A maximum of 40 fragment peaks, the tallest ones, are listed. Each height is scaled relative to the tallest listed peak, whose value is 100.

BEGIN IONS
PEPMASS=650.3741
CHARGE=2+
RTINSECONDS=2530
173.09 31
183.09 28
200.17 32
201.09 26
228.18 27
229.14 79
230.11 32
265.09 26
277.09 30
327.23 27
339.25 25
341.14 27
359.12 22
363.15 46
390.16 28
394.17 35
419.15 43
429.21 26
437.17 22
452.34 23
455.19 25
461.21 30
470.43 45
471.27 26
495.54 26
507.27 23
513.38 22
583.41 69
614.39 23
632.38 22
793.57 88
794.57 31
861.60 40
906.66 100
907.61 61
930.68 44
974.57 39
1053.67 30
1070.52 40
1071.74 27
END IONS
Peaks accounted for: 339.25 = b3-H2O; 394.17 = y3; 452.34 = b4-H2O; 470.43 = b4; 507.27 = y4; 583.41 = b5; 793.57 = b7; 794.57 = b7 isotope; 906.66 = b8; 907.61 = b8 isotope; 1053.67 = b9
Interpretation: KPMILPILM(ox)EV
Confidence: very strong, 99%
PTMs: oxidation on M9
Mass error: -0.4 ppm
Matched intensity: 37%
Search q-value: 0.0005
Stretches of unproven order: K1-I4, P6-I7, E10-V11

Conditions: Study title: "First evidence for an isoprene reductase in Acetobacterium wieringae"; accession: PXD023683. The sample: organism: enrichment culture (Acetobacterium wieringae and Comamonas sp.); material: cells; medium: H2/bicarbonate minimal medium; treatment: isoprene; time: 10 days. Digestion protease: trypsin. These are HCD spectra acquired on Orbitrap Fusion Lumos. Low-resolution MS/MS; allow 0.5 m/z on fragment masses.